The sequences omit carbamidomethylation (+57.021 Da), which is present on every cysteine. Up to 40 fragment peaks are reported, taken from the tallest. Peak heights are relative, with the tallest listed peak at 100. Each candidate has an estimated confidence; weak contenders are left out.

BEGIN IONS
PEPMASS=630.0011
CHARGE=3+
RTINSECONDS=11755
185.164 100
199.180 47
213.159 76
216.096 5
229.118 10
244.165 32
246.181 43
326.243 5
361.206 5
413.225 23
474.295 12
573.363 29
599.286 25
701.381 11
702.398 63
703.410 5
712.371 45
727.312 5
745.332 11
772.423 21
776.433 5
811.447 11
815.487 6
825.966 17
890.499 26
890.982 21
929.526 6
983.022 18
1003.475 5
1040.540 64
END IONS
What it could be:
- QTDELTGLTNIEVLDVK - 99%
Mods: none | Theoretical neutral mass: 1886.9837 Da | Mass error: -1.2 ppm | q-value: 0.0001 | Organism: Pseudomonas putida
Fragment annotation: y2 246.181, y3 361.206, y4 474.295, y5 573.363, y6 702.398, y7 815.487, y8 929.526, y14++ 772.423, b7 745.332, b7-H2O 727.312
Another precursor seems to contribute: LVLLDGQEVALRADTLVIADHTR [z=4] - b2 213.159, b3 326.243, y3 413.225, y5 599.286, y6 712.371

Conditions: Taxon: Pseudomonas putida KT2440. Recorded for this sample: strain: PaW85 (KT2440 isogenic); material: whole cells; genotype: truA deletion; medium: M9 glucose + casamino acids; time: mid-log phase. The sample was digested using trypsin. Mass spectrometer used: LTQ Orbitrap XL.